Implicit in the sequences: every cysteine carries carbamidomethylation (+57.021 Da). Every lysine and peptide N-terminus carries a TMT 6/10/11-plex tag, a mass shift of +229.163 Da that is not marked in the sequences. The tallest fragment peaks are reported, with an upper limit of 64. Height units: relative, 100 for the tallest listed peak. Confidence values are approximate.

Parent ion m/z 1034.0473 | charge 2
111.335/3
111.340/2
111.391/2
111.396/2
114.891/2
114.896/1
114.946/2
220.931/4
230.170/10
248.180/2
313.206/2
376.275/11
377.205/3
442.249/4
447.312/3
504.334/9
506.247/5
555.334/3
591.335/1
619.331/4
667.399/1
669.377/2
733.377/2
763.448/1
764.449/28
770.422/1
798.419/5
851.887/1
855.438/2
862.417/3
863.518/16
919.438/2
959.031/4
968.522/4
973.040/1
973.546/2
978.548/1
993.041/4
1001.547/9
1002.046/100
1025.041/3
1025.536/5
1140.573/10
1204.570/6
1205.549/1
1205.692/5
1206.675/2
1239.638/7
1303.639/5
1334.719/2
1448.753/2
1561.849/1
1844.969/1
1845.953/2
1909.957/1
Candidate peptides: {"M[Oxidation]EINEGIGDVPYGAK": 0.99}
Chemical formula: C85[13C]8H149N19[15N]2O29S
Error: +2.0 ppm
Intensity explained: 82%
Bonds covered: 13 of 14
Measured neutral mass: 2066.080 Da
Termini: one end was not made by the enzyme
Ions assigned:
m/z 230.170: cleaved tag
m/z 376.275: y1
m/z 377.205: b1
m/z 442.249: b2-CH4SO
m/z 447.312: y2
m/z 504.334: y3
m/z 506.247: b2
m/z 555.334: b3-CH4SO
m/z 591.335: a3
m/z 619.331: b3
m/z 667.399: y4
m/z 669.377: b4-CH4SO
m/z 733.377: b4
m/z 764.449: y5
m/z 798.419: b5-CH4SO
m/z 855.438: b6-CH4SO
m/z 862.417: b5
m/z 863.518: y6
m/z 919.438: b6
m/z 968.522: b7-CH4SO
m/z 978.548: y7
m/z 1002.046: precursor-CH4SO++
m/z 1025.041: precursor-H2O++
m/z 1025.536: precursor-NH3++
m/z 1140.573: b9-CH4SO
m/z 1204.570: b9
m/z 1239.638: b10-CH4SO
m/z 1303.639: b10
m/z 1334.719: y11
m/z 1448.753: y12
m/z 1561.849: y13

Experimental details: organism=Oceanidesulfovibrio marinus. The peptides come from proteins digested with trypsin. Fragmentation by HCD; spectra measured on Q Exactive Plus.